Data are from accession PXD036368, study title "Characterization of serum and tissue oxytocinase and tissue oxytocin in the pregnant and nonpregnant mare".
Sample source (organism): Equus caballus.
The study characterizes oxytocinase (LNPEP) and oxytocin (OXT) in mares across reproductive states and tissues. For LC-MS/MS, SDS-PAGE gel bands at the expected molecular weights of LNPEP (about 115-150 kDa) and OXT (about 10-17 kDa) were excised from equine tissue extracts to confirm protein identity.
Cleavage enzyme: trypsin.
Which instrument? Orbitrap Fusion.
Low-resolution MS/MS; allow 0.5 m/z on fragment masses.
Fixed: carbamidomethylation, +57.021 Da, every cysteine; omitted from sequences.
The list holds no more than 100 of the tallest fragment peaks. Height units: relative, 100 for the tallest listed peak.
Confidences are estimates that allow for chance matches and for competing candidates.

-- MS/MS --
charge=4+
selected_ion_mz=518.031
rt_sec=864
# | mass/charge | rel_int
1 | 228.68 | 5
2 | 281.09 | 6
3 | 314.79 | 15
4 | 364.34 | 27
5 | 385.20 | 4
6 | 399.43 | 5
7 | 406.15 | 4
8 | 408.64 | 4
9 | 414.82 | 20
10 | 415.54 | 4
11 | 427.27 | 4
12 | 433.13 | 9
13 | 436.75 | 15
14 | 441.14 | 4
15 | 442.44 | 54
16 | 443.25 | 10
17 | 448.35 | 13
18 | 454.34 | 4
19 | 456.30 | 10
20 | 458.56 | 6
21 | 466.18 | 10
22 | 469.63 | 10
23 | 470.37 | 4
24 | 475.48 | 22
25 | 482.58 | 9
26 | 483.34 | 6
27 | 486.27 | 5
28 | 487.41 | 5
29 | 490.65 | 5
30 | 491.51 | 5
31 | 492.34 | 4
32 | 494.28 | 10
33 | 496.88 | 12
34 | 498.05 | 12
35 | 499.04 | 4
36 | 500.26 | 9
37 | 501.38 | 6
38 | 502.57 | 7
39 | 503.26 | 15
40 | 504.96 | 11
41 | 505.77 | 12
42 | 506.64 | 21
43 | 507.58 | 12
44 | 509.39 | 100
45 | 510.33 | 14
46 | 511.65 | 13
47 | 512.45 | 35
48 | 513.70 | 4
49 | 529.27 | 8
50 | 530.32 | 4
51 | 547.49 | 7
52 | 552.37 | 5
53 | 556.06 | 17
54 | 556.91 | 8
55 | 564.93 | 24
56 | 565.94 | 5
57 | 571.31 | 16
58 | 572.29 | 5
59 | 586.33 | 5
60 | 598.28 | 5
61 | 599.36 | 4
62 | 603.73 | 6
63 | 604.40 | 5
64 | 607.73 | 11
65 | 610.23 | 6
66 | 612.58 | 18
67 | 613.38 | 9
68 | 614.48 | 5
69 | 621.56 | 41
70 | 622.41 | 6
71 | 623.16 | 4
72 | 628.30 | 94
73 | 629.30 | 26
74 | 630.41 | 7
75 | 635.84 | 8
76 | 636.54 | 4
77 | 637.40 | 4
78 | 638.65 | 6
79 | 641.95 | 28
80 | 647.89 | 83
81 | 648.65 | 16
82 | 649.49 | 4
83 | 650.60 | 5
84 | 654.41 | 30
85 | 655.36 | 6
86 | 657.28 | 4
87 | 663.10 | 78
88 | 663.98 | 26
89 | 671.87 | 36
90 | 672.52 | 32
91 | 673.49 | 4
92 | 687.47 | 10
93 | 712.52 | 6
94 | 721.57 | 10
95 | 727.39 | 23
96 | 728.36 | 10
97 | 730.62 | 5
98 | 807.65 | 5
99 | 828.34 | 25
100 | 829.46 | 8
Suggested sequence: KGTKPPSPYATLTVGDATHK - near certain
Formula: C92H149N25O29 | Calculated monoisotopic mass: 2068.0953 Da | Matched intensity: 41% | Bonds covered: 10 of 19 | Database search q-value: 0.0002 | Protein match: Extended synaptotagmin-1 (ESYT1, A0A9L0S221) | Organism: Equus caballus | Residues the ladder does not order: G2-P5, P6-S7, P8-T11, T18-K20
Peak identities: 385.20 is y3 +THK | 456.30 is y4 +A | 571.31 is y5 +D | 628.30 is y6 +G | 727.39 is y7 +V | 364.34 is y7++ | 828.34 is y8 +T | 687.47 is y13++ | 647.89 is y19+++ | 512.45 is b5 | 564.93 is b11++ | 621.56 is b12++ +L | 671.87 is b13++ +T | 721.57 is b14++ +V | 663.10 is b13-H2O++ | 414.82 is y8++ or b12+++ | 572.29 is y5 isotope | 629.30 is y6 isotope | 728.36 is y7 isotope | 829.46 is y8 isotope